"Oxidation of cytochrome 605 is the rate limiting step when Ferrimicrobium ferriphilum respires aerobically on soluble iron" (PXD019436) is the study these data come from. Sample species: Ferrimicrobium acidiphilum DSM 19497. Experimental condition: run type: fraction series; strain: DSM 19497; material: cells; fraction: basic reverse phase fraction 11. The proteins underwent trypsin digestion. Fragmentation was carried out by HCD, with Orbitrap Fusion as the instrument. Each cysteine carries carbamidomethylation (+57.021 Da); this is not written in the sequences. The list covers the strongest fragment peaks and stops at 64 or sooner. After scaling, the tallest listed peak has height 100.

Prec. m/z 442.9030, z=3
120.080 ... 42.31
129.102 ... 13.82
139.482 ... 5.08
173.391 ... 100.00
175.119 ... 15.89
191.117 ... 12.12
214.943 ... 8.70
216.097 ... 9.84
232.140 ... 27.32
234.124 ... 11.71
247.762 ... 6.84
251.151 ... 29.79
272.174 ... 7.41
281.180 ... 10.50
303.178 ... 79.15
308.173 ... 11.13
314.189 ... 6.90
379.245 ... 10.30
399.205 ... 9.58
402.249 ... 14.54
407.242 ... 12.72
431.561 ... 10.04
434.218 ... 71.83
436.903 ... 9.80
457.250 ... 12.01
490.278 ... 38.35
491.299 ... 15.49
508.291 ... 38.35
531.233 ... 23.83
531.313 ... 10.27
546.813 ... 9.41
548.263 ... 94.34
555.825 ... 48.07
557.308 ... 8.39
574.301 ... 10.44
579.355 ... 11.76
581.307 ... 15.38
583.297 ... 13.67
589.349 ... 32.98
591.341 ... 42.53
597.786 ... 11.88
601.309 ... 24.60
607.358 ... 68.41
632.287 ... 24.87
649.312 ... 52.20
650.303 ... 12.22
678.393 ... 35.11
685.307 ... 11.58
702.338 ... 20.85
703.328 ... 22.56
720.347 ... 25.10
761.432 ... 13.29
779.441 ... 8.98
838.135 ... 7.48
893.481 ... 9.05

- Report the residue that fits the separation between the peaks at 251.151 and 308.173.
  A difference of 57.022 is observed; it matches glycine (G), residue mass 57.021.

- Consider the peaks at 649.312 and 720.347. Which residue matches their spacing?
  Gap of 71.035 observed, consistent with residue mass 71.037 for alanine (A).

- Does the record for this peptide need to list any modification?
  Nope.

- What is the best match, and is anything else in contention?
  {"LHGVTVATNMAGR": 0.99}

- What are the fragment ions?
  - y1 +R, 175.119
- y2 +G, 232.140
- y3 +A, 303.178
- y4 +M, 434.218
- y5 +N, 548.263
- y6 +T, 649.312
- y7 +A, 720.347
- b2 +LH, 251.151
- b3 +G, 308.173
- b4 +V, 407.242
- b5 +T, 508.291
- b6 +V, 607.358
- b7 +A, 678.393
- b8 +T, 779.441
- b9 +N, 893.481
- y5-NH3, 531.233
- y6-NH3, 632.287
- y7-H2O, 702.338
- y7-NH3, 703.328
- b5-H2O, 490.278
- b6-H2O, 589.349
- b8-H2O, 761.432
- a4, 379.245
- prec-H2O(3+), 436.903
- internal TN, 216.097

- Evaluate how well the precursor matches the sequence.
  Error in ppm: -0.2 (calculated m/z 442.9031).

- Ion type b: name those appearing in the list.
  b2, b3, b4, b5, b6, b7, b8 and b9.